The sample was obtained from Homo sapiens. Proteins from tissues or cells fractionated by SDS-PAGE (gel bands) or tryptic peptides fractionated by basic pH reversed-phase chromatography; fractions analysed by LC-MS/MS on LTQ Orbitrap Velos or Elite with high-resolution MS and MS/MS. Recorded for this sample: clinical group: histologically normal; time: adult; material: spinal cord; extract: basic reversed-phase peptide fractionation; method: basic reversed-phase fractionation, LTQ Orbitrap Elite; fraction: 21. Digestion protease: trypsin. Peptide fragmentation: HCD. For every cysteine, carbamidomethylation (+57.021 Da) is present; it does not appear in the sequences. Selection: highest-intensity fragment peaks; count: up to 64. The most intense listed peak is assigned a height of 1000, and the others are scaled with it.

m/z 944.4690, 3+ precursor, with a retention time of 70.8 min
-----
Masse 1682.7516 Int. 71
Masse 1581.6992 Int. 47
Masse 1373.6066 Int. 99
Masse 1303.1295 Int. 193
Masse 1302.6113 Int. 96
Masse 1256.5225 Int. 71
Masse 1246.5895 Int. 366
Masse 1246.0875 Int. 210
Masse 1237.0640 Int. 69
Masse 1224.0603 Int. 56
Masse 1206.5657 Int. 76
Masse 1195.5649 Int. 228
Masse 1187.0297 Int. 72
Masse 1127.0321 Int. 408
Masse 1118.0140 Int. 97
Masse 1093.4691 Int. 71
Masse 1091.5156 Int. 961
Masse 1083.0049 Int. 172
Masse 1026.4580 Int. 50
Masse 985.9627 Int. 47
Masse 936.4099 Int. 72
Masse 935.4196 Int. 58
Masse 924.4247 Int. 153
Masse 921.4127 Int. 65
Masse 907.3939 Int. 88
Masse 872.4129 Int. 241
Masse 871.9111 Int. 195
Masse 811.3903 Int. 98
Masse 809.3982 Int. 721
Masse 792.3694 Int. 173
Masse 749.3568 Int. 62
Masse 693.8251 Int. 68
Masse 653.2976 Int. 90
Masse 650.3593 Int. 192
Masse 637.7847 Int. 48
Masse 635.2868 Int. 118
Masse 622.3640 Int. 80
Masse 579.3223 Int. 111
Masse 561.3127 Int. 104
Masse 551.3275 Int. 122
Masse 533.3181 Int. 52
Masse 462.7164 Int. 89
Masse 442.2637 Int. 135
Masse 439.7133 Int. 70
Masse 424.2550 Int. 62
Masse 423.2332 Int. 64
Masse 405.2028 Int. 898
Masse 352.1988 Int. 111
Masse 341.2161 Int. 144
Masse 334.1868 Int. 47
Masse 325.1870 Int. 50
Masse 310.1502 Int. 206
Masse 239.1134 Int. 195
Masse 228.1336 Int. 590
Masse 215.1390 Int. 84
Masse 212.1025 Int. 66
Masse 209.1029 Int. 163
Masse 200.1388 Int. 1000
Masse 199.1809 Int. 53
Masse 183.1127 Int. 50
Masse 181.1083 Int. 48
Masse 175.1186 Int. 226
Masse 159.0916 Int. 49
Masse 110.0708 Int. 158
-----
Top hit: NIITHAPNLDNIELYWN(deam)SYNNRR (99%)
Modified residues: deamidation on N17; Chemical formula: C125H187N37O39; Mass error: +2.3 ppm; Share of listed intensity explained: 83%; Taxon: Homo sapiens; Order not shown by the fragments: N1-I2, P7-N8, L9-D10, N11-E13, L14-W16, S18-R22
Peak labels: 175.12 (y1), 809.40 (y6), 405.20 (y6(2+)), 924.42 (y7), 462.72 (y7(2+)), 693.83 (y10(2+)), 871.91 (y13(2+)), 985.96 (y15(2+)), 1091.52 (y17(2+)), 1127.03 (y18(2+)), 1195.56 (y19(2+)), 1246.09 (y20(2+)), 228.13 (b2), 341.22 (b3), 442.26 (b4), 579.32 (b5), 650.36 (b6), 792.37 (y6-17), 907.39 (y7-17), 1093.47 (y8-17), 1083.00 (y17-17(2+)), 424.26 (b4-18), 561.31 (b5-18), 200.14 (a2), 551.33 (a5), 622.36 (a6), 181.11 (int. HA-28), 209.10 (int. HA), 212.10 (int. PN), 215.14 (int. IT), 239.11 (int. TH), 310.15 (int. THA), 325.19 (int. PNL), 334.19 (int. ITH-18), 352.20 (int. ITH), 423.23 (int. ITHA), 110.07 (imm H), 159.09 (imm W), 872.41 (y13(2+) 13C), 1246.59 (y20(2+) 13C)